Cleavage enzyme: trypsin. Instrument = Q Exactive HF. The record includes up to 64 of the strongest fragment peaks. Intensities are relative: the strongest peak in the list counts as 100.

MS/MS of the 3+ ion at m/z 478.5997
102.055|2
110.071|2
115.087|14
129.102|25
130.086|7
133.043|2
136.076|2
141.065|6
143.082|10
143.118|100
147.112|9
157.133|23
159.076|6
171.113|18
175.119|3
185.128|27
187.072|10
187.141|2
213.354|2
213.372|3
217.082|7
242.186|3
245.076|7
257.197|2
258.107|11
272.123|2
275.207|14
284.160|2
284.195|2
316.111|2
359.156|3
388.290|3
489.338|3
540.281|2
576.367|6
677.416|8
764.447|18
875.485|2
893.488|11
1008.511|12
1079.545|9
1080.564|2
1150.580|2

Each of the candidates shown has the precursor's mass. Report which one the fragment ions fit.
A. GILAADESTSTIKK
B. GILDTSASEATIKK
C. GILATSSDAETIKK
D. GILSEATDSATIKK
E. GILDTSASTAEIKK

Which one? A, GILAADESTSTIKK. Totals of matched b and y ions: 14 for A, 7 for B, 9 for C, 7 for D and 6 for E.

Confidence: 0.99
Explained peaks:
102.06  E immonium
115.09  int. AA-CO
129.10  y_1-H2O+
130.09  y_1-NH3+
143.08  int. AA
143.12  a_2+
147.11  y_1+
157.13  int. LA-CO
159.08  int. AD-CO
171.11  b_2+
185.13  int. LA
187.07  int. AD
217.08  int. ES
242.19  int. IK
245.08  int. DE
257.20  y_2-H2O+
258.11  int. AAD
275.21  y_2+
284.20  b_3+
316.11  int. ADE
388.29  y_3+
489.34  y_4+
540.28  y_10++
576.37  y_5+
677.42  y_6+
764.45  y_7+
875.49  y_8-H2O+
893.49  y_8+
1008.51  y_9+
1079.55  y_10+
1150.58  y_11+